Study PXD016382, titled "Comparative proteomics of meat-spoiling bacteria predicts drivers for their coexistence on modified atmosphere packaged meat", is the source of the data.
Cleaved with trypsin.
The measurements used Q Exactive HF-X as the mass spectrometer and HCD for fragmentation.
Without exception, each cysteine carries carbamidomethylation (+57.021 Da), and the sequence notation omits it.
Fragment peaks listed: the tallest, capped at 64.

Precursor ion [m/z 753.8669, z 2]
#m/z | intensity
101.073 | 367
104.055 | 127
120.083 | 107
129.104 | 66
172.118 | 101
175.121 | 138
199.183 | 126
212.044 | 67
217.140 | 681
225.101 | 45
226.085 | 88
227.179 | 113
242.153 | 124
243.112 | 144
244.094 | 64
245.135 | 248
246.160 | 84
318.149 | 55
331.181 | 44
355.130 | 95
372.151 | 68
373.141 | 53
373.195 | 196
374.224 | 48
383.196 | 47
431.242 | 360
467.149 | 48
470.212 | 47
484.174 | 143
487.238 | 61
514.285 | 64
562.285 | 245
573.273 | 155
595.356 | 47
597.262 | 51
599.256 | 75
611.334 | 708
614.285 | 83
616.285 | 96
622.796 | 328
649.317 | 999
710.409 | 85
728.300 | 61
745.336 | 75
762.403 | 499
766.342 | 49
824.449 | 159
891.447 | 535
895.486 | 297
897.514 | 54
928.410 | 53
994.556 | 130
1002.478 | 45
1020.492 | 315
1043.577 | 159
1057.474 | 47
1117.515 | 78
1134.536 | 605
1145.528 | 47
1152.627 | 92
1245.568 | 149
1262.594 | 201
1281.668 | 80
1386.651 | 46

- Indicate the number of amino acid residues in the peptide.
  13 residues long.

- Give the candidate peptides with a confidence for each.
  MLQNEEISMGQAR [firm]

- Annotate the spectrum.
  101.073: Imm-Q, 104.055: Imm-M, 175.121: y1, 217.140: a2, 226.085: internal NE-H2O, 242.153: internal LQ, 243.112: internal QN, 244.094: internal NE, 245.135: b2, 246.160: y2, 355.130: internal NEE-H2O, 373.141: internal NEE, 373.195: b3, 374.224: y3, 431.242: y4, 470.212: b4-NH3, 487.238: b4, 562.285: y5, 599.256: b5-NH3, 616.285: b5, 622.796: y11-H2O^2, 649.317: y6, 728.300: b6-NH3, 762.403: y7, 891.447: y8, 1002.478: y9-H2O, 1020.492: y9, 1117.515: y10-NH3, 1134.536: y10, 1245.568: y11-NH3, 1262.594: y11
Another precursor seems to contribute: ILEGTVANVPPQGGR, 2+, precursor 754.42. Ions: 227.179: b2, 611.334: y6, 710.409: y7, 824.449: y8, 895.486: y9, 897.514: b9, 994.556: y10, 1152.627: y12, 1281.668: y13